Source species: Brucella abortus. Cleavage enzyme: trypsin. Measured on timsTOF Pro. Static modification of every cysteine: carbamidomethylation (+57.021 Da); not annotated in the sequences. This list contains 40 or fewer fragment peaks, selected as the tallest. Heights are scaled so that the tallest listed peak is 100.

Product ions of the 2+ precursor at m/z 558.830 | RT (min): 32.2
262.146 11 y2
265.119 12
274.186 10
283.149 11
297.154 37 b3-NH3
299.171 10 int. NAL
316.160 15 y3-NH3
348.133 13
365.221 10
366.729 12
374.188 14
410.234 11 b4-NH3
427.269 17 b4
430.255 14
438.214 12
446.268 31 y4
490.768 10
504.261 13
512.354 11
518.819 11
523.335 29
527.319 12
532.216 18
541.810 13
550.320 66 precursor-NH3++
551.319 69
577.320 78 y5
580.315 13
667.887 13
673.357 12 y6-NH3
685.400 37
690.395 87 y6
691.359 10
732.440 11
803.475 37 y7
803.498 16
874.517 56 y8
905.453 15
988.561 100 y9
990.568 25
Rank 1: KNALLMLASR
Certainty: 99%
Also possible: none close
Modified residues: none
Share of listed intensity explained: 57%
Backbone bonds with an ion: 7 of 9
Source protein: Probable periplasmic serine endoprotease DegP-like (BruAb1_1389, Q57CB4)
Protein's organism: Brucella abortus
Measured neutral mass: 1115.645 Da
Order not shown by the fragments: L7-A8, S9-R10